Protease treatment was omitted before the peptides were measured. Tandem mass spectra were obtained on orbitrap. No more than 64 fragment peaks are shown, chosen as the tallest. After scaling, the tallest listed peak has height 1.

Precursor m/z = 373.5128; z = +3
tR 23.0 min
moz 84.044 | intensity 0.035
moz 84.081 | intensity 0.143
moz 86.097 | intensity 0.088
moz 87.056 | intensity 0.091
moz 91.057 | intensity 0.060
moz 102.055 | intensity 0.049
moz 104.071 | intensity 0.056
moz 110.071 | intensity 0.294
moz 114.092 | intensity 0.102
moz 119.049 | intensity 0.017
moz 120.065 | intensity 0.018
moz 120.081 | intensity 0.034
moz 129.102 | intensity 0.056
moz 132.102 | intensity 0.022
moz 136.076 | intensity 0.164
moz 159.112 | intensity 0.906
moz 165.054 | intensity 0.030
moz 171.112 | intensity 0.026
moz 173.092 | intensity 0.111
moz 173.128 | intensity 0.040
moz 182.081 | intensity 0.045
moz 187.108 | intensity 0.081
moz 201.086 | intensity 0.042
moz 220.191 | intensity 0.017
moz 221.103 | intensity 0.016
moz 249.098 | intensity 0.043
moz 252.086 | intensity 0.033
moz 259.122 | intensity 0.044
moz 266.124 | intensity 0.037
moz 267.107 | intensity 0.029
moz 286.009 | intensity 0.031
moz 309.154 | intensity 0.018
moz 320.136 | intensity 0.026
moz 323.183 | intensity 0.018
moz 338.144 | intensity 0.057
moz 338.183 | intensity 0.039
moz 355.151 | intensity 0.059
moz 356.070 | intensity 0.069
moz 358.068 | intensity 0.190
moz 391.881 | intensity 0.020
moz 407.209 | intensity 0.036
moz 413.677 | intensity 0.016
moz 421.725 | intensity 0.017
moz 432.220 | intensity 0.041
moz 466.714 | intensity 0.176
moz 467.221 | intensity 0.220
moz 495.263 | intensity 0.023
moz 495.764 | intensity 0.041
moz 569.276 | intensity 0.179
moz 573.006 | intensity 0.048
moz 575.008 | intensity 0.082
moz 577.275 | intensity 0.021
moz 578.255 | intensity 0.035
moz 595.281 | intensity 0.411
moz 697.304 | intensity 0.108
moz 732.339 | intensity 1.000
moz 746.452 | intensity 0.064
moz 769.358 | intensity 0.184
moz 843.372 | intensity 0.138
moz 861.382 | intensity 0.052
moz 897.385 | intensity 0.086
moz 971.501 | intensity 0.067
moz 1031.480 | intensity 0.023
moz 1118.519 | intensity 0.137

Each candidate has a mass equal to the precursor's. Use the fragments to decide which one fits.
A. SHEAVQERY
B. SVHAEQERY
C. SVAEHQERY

Candidate C, SVAEHQERY. Matched b and y fragment ions: 5 for A, 7 for B and 9 for C.

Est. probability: 99%
Marked peaks: E-H2O immonium at 84.044, E immonium at 102.055, H immonium at 110.071, Y immonium at 136.076, a2 at 159.112, internal VA at 171.112, internal AE-CO at 173.092, y1 at 182.081, b2 at 187.108, internal AE at 201.086, internal EH-H2O at 249.098, internal HQ at 266.124, internal EH at 267.107, internal AEH-H2O at 320.136, internal AEH at 338.144, y2 at 338.183, y7²⁺ at 466.714, y3 at 467.221, y4-H2O at 577.275, y4-NH3 at 578.255, y4 at 595.281, y5 at 732.339, y6-H2O at 843.372, y6 at 861.382, y8 at 1031.480, precursor at 1118.519